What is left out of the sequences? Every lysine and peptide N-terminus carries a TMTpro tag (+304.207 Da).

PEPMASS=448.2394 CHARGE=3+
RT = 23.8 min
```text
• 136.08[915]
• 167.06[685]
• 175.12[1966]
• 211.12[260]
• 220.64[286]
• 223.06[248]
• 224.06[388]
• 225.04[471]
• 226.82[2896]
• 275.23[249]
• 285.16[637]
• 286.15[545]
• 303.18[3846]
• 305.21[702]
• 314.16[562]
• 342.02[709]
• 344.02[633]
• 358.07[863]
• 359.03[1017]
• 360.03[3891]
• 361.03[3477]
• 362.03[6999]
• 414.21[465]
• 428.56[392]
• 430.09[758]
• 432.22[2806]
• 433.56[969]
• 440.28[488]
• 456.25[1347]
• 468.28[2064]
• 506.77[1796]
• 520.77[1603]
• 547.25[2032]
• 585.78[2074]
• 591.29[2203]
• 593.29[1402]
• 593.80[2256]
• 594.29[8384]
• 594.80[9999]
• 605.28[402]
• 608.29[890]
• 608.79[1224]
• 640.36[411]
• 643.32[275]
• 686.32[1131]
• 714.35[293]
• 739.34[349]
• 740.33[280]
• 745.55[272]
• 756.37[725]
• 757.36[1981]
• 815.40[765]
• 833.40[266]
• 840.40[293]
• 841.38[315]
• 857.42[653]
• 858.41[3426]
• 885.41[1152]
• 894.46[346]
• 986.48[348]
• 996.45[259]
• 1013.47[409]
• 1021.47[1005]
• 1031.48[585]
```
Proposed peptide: YTARDEQR - very high, 99%
Modifications: only the fixed ones; Chemical formula: C50[13C]7H92N16[15N]2O19; Theoretical neutral mass: 1341.6962 Da; Bonds covered: 6 of 7; Order not fixed by the main ion series: T2-A3
Fragment ions:
```text
• 136.08[915] [imm(Y)]
• 167.06[685] [n/a]
• 175.12[1966] [y1]
• 211.12[260] [n/a]
• 220.64[286] [n/a]
• 223.06[248] [n/a]
• 224.06[388] [n/a]
• 225.04[471] [n/a]
• 226.82[2896] [n/a]
• 275.23[249] [n/a]
• 285.16[637] [n/a]
• 286.15[545] [y2-NH3]
• 303.18[3846] [y2]
• 305.21[702] [cleaved tag]
• 314.16[562] [n/a]
• 342.02[709] [n/a]
• 344.02[633] [n/a]
• 358.07[863] [n/a]
• 359.03[1017] [n/a]
• 360.03[3891] [n/a]
• 361.03[3477] [n/a]
• 362.03[6999] [n/a]
• 414.21[465] [y3-H2O]
• 428.56[392] [n/a]
• 430.09[758] [n/a]
• 432.22[2806] [y3]
• 433.56[969] [n/a]
• 440.28[488] [a1]
• 456.25[1347] [b5(2+)]
• 468.28[2064] [b1]
• 506.77[1796] [n/a]
• 520.77[1603] [b6(2+)]
• 547.25[2032] [y4]
• 585.78[2074] [n/a]
• 591.29[2203] [n/a]
• 593.29[1402] [n/a]
• 593.80[2256] [n/a]
• 594.29[8384] [n/a]
• 594.80[9999] [n/a]
• 605.28[402] [n/a]
• 608.29[890] [n/a]
• 608.79[1224] [n/a]
• 640.36[411] [b3]
• 643.32[275] [n/a]
• 686.32[1131] [y5-NH3]
• 714.35[293] [n/a]
• 739.34[349] [n/a]
• 740.33[280] [n/a]
• 745.55[272] [n/a]
• 756.37[725] [y6-H2O]
• 757.36[1981] [y6-NH3]
• 815.40[765] [n/a]
• 833.40[266] [n/a]
• 840.40[293] [n/a]
• 841.38[315] [n/a]
• 857.42[653] [y7-H2O]
• 858.41[3426] [y7-NH3]
• 885.41[1152] [n/a]
• 894.46[346] [b5-NH3]
• 986.48[348] [n/a]
• 996.45[259] [n/a]
• 1013.47[409] [n/a]
• 1021.47[1005] [n/a]
• 1031.48[585] [n/a]
```

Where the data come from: Proteolytic enzyme: trypsin. What were the spectra measured on? Orbitrap Fusion Lumos.